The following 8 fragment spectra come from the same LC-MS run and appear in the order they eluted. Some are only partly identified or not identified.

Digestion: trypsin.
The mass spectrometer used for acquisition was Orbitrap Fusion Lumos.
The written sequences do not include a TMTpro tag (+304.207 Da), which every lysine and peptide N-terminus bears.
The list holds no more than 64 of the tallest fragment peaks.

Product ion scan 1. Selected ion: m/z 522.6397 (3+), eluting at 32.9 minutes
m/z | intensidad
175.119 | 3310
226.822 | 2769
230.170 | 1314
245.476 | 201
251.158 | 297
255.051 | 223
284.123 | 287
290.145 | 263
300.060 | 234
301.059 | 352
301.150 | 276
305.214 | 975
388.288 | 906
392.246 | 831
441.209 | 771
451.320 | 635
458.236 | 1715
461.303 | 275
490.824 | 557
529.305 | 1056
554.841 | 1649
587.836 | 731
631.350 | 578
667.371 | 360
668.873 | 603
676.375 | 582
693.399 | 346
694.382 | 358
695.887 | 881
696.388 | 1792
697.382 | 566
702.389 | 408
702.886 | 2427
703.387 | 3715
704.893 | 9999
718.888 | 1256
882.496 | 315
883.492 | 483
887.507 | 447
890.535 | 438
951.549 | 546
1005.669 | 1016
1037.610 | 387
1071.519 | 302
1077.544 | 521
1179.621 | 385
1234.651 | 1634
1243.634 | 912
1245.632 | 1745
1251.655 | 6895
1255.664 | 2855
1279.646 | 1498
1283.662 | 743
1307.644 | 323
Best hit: SHFKPADR
Confidence in the match: 0.99
Not ruled out: none in contention
PTMs: only the fixed ones
Error: +0.1 ppm
Share of listed intensity explained: 20%
Bonds covered: 6 of 7
From protein: Cytochrome c domain-containing protein (Bd0284, Q6MR17)
Neutral mass: 1564.897 Da
Peak labels: 175.119 (y1), 284.123 (internal PAD), 290.145 (y2), 305.214 (tag ion), 392.246 (b1), 441.209 (y4-NH3), 458.236 (y4), 529.305 (b2), 554.841 (b4++), 587.836 (y7++), 676.375 (b3), 890.535 (y5), 1037.610 (y6)

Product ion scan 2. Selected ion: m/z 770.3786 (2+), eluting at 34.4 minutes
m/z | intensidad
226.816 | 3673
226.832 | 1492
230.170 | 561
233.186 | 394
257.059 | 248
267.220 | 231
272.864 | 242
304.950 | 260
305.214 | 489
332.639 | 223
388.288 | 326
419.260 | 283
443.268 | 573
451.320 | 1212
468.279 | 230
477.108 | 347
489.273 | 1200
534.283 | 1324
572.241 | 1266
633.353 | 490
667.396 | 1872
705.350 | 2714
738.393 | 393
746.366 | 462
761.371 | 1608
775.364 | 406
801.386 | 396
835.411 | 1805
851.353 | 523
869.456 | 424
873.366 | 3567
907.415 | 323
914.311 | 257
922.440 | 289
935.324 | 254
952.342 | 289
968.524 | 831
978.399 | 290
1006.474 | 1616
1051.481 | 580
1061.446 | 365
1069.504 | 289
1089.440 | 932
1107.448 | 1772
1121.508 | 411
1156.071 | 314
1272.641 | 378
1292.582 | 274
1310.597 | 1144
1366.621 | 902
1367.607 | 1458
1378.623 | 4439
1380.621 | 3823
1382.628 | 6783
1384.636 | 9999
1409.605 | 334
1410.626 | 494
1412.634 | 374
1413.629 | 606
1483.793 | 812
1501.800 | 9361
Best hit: NDVSDSEK with a potassium ion in place of a proton (+37.956 Da) (unlocalised)
Confidence in the match: 0.90
Not ruled out: none in contention
Neutral mass: 1538.743 Da
Peak labels: 305.214 (tag ion), 419.260 (b1), 451.320 (y1), 534.283 (b2), 633.353 (b3), 705.350 (y3), 761.371 (precursor-H2O++), 835.411 (b5), 907.415 (y5), 922.440 (b6), 1006.474 (y6), 1061.446 (a7), 1089.440 (b7), 1121.508 (y7)

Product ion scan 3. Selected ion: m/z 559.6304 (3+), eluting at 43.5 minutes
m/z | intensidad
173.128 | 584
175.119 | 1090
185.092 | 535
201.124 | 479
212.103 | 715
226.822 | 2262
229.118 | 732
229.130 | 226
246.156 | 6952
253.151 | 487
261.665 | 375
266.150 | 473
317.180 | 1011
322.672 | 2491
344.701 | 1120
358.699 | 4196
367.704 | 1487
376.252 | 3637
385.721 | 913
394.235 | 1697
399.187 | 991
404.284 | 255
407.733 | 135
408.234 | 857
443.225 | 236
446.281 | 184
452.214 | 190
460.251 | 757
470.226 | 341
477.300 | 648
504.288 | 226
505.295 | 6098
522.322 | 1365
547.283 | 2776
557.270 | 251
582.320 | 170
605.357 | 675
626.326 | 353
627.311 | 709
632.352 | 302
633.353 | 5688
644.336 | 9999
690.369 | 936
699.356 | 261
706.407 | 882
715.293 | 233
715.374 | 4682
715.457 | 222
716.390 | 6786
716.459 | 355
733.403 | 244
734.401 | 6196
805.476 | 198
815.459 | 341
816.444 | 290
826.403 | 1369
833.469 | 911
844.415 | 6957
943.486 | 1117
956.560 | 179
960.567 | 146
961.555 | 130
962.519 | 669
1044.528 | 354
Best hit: AEQTVEAPSVDAR
Confidence in the match: 0.99
Not ruled out: none in contention
PTMs: only the fixed ones
Error: -0.5 ppm
Share of listed intensity explained: 78%
Bonds covered: 11 of 12
Neutral mass: 1675.869 Da
Peak labels: 173.128 (internal TV-CO), 175.119 (y1), 185.092 (internal PS), 201.124 (internal TV), 229.118 (internal VE), 229.130 (y2-NH3), 246.156 (y2), 322.672 (y6++), 376.252 (b1), 399.187 (internal PSVD), 443.225 (y4-NH3), 460.251 (y4), 470.226 (internal PSVDA), 477.300 (a2), 505.295 (b2), 547.283 (y5), 605.357 (a3), 626.326 (y6-H2O), 627.311 (y6-NH3), 633.353 (b3), 644.336 (y6), 706.407 (a4), 715.374 (y7), 716.390 (b4-H2O), 734.401 (b4), 805.476 (a5), 815.459 (b5-H2O), 816.444 (b5-NH3), 826.403 (y8-H2O), 833.469 (b5), 844.415 (y8), 943.486 (y9), 962.519 (b6), 1044.528 (y10)

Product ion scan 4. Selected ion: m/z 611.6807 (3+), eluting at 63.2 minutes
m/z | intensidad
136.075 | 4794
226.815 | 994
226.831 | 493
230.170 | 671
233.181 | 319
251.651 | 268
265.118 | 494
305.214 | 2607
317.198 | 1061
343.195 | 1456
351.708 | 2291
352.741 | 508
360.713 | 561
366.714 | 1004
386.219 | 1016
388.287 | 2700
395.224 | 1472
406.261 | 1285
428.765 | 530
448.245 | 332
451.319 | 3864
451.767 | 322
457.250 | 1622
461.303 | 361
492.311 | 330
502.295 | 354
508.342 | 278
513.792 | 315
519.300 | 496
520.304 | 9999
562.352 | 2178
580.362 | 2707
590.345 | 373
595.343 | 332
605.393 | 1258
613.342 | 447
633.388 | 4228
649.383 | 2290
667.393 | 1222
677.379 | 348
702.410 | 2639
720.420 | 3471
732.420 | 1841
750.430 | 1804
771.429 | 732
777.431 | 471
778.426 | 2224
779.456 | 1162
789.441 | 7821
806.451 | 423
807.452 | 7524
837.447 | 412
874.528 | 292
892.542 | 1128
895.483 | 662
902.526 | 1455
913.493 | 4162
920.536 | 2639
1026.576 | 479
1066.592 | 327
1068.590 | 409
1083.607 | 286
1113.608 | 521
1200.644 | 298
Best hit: TNLSSLYT[-18.0106]SEK
Confidence in the match: 0.75
Not ruled out: TNLSSLYTS[-18.0106]EK (confidence 0.15)
From protein: Fimbrial protein pilA (pilA, Q6MNG6)
Neutral mass: 1832.020 Da
Peak labels for the leading candidate: 136.075 (imm Y), 305.214 (tag ion), 366.714 (y4-H2O++), 406.261 (b1), 448.245 (y5-H2O++), 451.319 (y1), 457.250 (y5++), 492.311 (a2), 502.295 (b2-H2O), 513.792 (y6++), 520.304 (b2), 562.352 (y2-H2O), 580.362 (y2), 605.393 (a3), 633.388 (b3), 649.383 (y3-H2O), 667.393 (y3), 702.410 (b4-H2O), 720.420 (b4), 732.420 (y4-H2O), 750.430 (y4), 779.456 (a5), 789.441 (b5-H2O), 807.452 (b5), 892.542 (a6), 895.483 (y5-H2O), 902.526 (b6-H2O), 913.493 (y5), 920.536 (b6), 1026.576 (y6), 1083.607 (b7), 1113.608 (y7), 1200.644 (y8)

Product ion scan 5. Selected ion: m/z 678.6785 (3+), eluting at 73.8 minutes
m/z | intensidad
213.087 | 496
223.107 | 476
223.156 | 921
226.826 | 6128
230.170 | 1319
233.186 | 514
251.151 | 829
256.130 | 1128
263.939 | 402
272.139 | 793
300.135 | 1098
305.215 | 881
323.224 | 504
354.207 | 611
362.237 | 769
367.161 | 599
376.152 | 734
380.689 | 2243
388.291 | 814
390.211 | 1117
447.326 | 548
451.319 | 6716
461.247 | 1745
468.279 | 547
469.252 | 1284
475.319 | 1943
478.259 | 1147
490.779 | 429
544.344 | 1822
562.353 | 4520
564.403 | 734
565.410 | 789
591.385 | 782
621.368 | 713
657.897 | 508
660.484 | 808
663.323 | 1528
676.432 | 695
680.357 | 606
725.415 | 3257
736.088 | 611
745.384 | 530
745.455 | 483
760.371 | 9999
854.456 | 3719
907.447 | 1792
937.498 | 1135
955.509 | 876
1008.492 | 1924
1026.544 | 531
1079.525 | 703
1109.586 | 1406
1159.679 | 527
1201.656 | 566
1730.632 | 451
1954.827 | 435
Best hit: GISYETATFPW[+15.9949]AASGR
Confidence in the match: 0.75
Not ruled out: none in contention
Neutral mass: 2033.014 Da
Peak labels: 272.139 (internal PW[+15.9949]-CO), 300.135 (internal PW[+15.9949]), 305.215 (tag ion), 362.237 (b1), 380.689 (y7++), 390.211 (y4), 447.326 (a2), 461.247 (y5), 475.319 (b2), 544.344 (b3-H2O), 562.353 (b3), 663.323 (y6), 725.415 (b4), 760.371 (y7), 854.456 (b5), 907.447 (y8), 937.498 (b6-H2O), 955.509 (b6), 1008.492 (y9), 1026.544 (b7), 1079.525 (y10), 1109.586 (b8-H2O)

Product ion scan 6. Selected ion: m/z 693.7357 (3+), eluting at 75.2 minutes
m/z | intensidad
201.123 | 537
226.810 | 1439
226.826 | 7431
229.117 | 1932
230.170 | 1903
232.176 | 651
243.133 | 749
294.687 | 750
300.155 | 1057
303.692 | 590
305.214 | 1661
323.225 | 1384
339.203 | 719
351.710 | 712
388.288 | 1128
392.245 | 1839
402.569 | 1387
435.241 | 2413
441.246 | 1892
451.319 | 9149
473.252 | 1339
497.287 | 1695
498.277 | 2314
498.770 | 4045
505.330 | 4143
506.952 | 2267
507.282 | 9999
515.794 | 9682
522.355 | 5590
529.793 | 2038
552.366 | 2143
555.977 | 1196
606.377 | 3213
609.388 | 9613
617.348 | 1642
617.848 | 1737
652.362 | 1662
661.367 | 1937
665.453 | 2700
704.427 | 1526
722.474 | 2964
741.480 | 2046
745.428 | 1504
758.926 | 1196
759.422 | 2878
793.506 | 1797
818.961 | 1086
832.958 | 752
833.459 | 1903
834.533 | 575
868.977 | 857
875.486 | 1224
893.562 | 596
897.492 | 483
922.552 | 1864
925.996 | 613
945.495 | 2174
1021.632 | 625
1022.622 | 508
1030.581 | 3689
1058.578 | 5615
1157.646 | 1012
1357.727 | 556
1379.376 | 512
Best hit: SLTND[-18.0106]QIVEALSAK
Confidence in the match: 0.75
Not ruled out: SLT[-18.0106]NDQIVEALSAK (confidence 0.10)
Neutral mass: 2078.185 Da
Peak labels for the leading candidate: 300.155 (internal VEA), 305.214 (tag ion), 392.245 (b1), 451.319 (y1), 505.330 (b2), 522.355 (y2), 606.377 (b3), 609.388 (y3), 722.474 (y4), 793.506 (y5), 922.552 (y6), 945.495 (b6), 1030.581 (a7), 1058.578 (b7), 1157.646 (b8), 1357.727 (b10)

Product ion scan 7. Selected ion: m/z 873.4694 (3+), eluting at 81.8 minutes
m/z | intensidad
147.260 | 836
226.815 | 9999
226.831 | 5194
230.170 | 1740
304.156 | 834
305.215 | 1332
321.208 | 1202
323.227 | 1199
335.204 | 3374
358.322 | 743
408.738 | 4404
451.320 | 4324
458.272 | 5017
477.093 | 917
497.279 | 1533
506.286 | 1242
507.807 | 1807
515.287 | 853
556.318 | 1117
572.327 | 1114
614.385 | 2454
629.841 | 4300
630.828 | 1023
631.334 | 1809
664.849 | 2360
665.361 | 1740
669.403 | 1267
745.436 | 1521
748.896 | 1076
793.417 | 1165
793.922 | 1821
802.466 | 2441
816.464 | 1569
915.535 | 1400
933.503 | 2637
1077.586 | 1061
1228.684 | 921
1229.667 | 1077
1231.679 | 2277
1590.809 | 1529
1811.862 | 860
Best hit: HNLFVVEDAAQGVMSTYK with an M+1 precursor
Confidence in the match: 0.99
Not ruled out: none in contention
PTMs: only the fixed ones
Share of listed intensity explained: 51%
Bonds covered: 13 of 17
Neutral mass: 2617.386 Da (M+1 peak)
Peak labels: 305.215 (tag ion), 335.204 (b3++), 408.738 (b4++), 451.320 (y1), 458.272 (b5++), 507.807 (b6++), 556.318 (b2), 572.327 (b7++), 614.385 (y2), 629.841 (b8++), 665.361 (b9++), 669.403 (b3), 793.417 (b12++), 793.922 (b12++ isotope), 802.466 (y4), 816.464 (b4), 915.535 (b5), 933.503 (y5)

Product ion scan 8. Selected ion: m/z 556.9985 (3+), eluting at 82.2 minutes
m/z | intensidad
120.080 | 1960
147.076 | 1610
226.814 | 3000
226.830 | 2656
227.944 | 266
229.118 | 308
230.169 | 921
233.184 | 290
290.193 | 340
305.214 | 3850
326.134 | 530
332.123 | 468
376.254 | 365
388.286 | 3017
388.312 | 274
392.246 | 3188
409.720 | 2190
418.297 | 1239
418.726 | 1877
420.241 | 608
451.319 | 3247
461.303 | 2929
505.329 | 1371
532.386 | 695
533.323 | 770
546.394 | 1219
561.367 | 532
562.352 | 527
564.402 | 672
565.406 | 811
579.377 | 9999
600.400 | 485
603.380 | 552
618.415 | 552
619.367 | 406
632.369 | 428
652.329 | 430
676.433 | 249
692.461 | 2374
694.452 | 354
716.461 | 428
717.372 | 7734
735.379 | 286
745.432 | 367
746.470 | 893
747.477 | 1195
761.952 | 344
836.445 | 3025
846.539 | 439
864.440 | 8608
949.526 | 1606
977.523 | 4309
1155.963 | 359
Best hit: SLD[-18.0106]DFLIKQ
Confidence in the match: 0.45
Not ruled out: SLDD[-18.0106]FLIKQ (confidence 0.45)
Neutral mass: 1667.974 Da
Peak labels for the leading candidate: 120.080 (imm F), 147.076 (y1), 290.193 (y2++), 305.214 (tag ion), 326.134 (internal LD[-18.0106]D), 392.246 (b1), 505.329 (b2), 546.394 (internal IK), 561.367 (y2-H2O), 562.352 (y2-NH3), 579.377 (y2), 692.461 (y3), 717.372 (b4), 761.952 (b8++), 836.445 (a5), 864.440 (b5), 949.526 (a6), 977.523 (b6)